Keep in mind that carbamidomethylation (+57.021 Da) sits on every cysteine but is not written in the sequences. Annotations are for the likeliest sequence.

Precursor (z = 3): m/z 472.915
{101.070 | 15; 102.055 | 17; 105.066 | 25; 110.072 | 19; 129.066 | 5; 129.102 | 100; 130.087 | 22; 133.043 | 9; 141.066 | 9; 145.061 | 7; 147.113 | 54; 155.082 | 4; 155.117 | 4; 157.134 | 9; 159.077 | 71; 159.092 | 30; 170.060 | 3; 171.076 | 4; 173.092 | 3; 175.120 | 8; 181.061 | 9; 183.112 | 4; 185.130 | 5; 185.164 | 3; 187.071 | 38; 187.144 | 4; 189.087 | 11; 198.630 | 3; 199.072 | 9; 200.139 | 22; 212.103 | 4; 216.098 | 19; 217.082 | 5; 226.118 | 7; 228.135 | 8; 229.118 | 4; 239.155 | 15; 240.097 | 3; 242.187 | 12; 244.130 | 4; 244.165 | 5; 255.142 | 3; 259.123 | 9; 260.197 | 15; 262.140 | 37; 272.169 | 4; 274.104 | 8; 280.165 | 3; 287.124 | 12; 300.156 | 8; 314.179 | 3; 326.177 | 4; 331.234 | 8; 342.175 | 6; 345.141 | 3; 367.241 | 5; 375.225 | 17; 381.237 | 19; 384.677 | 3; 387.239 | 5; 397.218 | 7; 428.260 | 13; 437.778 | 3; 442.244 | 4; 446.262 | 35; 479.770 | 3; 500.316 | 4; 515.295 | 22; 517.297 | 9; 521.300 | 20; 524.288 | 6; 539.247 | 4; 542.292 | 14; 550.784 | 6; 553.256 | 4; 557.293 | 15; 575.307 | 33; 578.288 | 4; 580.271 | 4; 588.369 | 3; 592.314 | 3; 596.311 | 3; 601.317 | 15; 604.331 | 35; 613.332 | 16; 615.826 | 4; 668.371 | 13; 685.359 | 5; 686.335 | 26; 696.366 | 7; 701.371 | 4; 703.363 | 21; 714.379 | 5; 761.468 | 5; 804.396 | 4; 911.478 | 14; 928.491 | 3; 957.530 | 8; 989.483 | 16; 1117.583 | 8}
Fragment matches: y1+ = 147.11, y2+ = 262.14, y3+ = 375.23, y4+ = 446.26, y5+ = 575.31, y6+ = 703.36, y9+ = 989.48, y10+ = 1117.58, b2+ = 187.07, b3+ = 300.16, b5+ = 542.29, b6+ = 613.33, b7+ = 714.38, y1-H2O+ = 129.10, y1-NH3+ = 130.09, y2-H2O+ = 244.13, y5-H2O+ = 557.29, y6-NH3+ = 686.34, y10-NH3++ = 550.78, b5-H2O+ = 524.29, b7-H2O+ = 696.37, a2+ = 159.08, Imm-Q = 101.07, Imm-E = 102.06
Ranking: {"DALKNATQEALDK": 0.99}
Modified residues: none | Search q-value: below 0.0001 | Neutral mass: 1415.723 Da

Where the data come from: Sample: Sordaria macrospora. The sample: strain: R19027 (wild type); genotype: wild type; genome: PRJNA391581; material: mycelium; time: 7 days; medium: BMM liquid medium; method: trypsin digestion, pH 8. The proteins were cleaved with trypsin.